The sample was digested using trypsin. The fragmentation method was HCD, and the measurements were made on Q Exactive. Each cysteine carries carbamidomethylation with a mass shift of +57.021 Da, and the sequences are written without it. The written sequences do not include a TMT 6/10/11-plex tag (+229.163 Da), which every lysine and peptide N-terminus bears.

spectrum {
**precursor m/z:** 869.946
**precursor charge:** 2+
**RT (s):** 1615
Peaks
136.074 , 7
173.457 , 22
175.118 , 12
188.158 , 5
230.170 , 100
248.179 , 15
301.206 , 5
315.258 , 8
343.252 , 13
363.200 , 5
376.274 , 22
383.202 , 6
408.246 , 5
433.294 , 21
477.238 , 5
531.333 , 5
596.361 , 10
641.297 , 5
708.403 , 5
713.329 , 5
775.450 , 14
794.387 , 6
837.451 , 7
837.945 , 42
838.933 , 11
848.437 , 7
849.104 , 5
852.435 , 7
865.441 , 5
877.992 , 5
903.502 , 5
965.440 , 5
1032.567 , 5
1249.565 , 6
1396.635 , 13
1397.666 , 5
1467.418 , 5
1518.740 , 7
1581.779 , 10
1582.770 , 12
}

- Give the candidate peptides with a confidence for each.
  1. IFGLDQTEENTSR - 99%

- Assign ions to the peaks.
  175.118: y1 | 363.200: y3 | 477.238: y4 | 1249.565: y11 | 1396.635: y12 | 343.252: b1 | 775.450: b5 | 903.502: b6 | 315.258: a1 | 230.170: intact tag